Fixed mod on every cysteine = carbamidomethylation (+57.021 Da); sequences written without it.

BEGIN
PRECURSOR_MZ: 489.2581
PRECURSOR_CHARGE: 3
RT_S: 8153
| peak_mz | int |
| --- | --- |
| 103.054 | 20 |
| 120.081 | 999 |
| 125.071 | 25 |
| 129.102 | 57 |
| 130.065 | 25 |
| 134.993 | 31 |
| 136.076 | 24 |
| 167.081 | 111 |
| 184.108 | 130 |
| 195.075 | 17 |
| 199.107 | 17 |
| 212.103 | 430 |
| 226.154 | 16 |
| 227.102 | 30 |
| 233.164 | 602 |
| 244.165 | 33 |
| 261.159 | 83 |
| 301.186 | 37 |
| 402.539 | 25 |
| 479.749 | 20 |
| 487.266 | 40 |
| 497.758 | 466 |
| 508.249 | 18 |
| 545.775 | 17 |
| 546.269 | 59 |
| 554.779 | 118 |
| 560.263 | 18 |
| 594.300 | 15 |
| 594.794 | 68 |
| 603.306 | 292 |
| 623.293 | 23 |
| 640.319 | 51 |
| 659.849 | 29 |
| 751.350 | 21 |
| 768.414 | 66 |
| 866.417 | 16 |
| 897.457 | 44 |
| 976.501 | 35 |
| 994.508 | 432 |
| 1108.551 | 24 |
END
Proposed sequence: FLPNPEKH(ox)WGPK (strong); alternatively FLPNPEKHW(ox)GPK (very weak)
The fragments leave the site open.
Calculated monoisotopic mass: 1464.7514 Da | Mass error: +0.7 ppm | Bond coverage: 10 of 11 | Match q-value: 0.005 | Precursor neutral mass: 1464.752 Da | Residues whose order the peaks leave open: P11-K12
Ion assignments under the best match:
120.081 immonium F
233.164 a2
497.758 y8^2
994.508 y8
212.103 int PN
603.306 y10^2
184.108 int PN-CO
554.779 y9^2
261.159 b2
594.794 y10-NH3^2
768.414 y6
546.269 y9-NH3^2
129.102 y1-H2O
640.319 y5
897.457 y7
487.266 y4
301.186 y3
976.501 y8-H2O
244.165 y2
227.102 int PE
659.849 y11^2
402.539 y10^3
1108.551 y9
623.293 y5-NH3
751.350 int PEKH(ox)WG
508.249 int PEKH(ox)
199.107 int PE-CO
545.775 y9-H2O^2
226.154 y2-H2O
594.300 y10-H2O^2

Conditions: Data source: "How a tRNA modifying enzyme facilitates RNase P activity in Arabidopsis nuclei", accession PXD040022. The material is from Nicotiana benthamiana. Protease for the digest: trypsin. Mass spectrometer used: Q Exactive.